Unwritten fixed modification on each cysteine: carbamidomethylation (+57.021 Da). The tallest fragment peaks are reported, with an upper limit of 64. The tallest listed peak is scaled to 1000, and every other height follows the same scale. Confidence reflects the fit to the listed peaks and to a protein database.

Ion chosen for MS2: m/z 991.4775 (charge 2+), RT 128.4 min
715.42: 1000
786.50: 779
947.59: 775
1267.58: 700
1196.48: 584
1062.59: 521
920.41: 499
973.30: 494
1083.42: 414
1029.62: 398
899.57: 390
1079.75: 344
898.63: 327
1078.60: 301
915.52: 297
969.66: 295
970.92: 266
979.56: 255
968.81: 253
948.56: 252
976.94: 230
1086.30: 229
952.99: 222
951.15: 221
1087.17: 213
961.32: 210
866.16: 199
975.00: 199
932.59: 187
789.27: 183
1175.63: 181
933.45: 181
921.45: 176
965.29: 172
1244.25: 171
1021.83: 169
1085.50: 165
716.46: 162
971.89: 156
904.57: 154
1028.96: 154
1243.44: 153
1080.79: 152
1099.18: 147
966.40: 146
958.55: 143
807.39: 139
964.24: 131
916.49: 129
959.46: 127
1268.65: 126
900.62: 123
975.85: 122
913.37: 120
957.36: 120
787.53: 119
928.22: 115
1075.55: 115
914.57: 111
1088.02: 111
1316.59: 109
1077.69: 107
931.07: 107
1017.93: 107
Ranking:
1. [Carbamyl]-GCGEQTMIYLAPTLAASR	toss-up
Observed mass: 1980.940 Da
Labelled peaks: 715.42: y7, 716.46: y7 iso1, 786.50: y8, 787.53: y8 iso1, 789.27: b7-H2O, 807.39: b7, 899.57: y9, 900.62: y9 iso1, 920.41: b8, 921.45: b8 iso1, 1062.59: y10, 1083.42: b9, 1175.63: y11, 1196.48: b10, 1267.58: b11, 1268.65: b11 iso1

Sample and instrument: Sample species: Homo sapiens. Sample conditions: method: Orbitrap Fusion Lumos, trypsin digest, CID. Protease for the digest: trypsin. The peptide ions were fragmented by CID. Fragments were measured at unit resolution, so match them within 0.5 m/z.